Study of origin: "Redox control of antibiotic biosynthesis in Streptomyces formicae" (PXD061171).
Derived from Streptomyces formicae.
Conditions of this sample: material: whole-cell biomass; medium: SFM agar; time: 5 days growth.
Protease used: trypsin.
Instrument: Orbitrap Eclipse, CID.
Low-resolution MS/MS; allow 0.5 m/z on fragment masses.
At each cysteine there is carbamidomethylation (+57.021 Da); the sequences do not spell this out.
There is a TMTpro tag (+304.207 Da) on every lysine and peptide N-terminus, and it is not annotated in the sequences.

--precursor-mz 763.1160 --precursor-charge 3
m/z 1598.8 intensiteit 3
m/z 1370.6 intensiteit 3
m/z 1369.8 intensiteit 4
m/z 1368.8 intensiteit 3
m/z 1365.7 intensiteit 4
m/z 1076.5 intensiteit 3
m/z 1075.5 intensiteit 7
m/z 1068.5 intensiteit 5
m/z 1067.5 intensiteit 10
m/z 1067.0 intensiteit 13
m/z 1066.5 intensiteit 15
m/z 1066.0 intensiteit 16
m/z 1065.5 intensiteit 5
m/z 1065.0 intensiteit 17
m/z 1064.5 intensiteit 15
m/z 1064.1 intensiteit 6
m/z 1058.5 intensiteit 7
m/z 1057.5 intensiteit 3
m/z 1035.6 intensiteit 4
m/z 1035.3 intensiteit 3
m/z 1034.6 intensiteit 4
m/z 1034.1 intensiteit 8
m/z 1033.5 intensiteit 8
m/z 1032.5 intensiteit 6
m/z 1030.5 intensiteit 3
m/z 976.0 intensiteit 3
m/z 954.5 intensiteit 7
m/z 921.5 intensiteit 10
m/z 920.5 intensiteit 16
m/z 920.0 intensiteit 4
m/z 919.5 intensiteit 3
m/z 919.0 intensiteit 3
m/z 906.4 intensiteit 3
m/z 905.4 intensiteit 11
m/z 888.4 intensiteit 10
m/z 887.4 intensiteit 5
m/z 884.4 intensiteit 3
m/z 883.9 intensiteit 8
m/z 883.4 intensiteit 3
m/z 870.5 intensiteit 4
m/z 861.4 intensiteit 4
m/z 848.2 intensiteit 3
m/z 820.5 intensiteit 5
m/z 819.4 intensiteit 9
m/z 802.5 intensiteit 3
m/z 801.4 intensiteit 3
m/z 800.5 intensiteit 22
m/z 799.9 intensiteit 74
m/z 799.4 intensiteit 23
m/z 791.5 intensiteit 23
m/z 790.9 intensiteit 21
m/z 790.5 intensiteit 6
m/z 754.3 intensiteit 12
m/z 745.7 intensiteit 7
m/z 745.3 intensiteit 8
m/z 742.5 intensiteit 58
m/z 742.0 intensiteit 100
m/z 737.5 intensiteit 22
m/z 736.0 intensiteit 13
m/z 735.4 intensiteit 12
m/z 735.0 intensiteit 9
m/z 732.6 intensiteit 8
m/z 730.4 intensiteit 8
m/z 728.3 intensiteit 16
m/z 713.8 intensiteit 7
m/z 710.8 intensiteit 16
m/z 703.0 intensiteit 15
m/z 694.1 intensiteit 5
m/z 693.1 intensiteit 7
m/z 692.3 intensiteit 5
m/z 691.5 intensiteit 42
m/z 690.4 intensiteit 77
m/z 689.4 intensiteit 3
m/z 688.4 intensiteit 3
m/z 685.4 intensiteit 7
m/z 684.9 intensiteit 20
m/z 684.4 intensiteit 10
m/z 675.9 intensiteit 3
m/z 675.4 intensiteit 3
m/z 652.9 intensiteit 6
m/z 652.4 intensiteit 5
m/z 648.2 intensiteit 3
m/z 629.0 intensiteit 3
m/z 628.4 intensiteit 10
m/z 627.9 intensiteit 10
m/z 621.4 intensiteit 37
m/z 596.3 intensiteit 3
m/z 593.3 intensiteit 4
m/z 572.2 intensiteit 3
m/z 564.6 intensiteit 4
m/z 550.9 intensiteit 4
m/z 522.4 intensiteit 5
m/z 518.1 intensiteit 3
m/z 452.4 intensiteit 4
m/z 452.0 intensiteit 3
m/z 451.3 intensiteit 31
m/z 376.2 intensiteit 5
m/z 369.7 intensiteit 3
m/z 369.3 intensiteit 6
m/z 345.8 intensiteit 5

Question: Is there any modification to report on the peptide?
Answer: Yes, it bears oxidation on M3.

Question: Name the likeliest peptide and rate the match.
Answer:
- KPM(ox)CILTEPAAK - secure, 99%

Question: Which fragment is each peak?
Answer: 451.3 is y1 | 522.4 is y2 | 593.3 is y3 | 690.4 is y4 | 819.4 is y5 | 920.5 is y6 | 1033.5 is y7 | 737.5 is b1 | 627.9 is b5 2+ | 684.4 is b6 2+ | 735.4 is b7 2+ | 799.9 is b8 2+ | 848.2 is b9 2+ | 919.0 is b11 2+ | 790.9 is b8-NH3 2+ or b8-H2O 2+ | 691.5 is y4 M+1 | 820.5 is y5 M+1 | 921.5 is y6 M+1

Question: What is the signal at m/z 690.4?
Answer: mz=690.4; ion=y4; description=the last 4 residues (PAAK), charge 1+

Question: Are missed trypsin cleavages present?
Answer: None.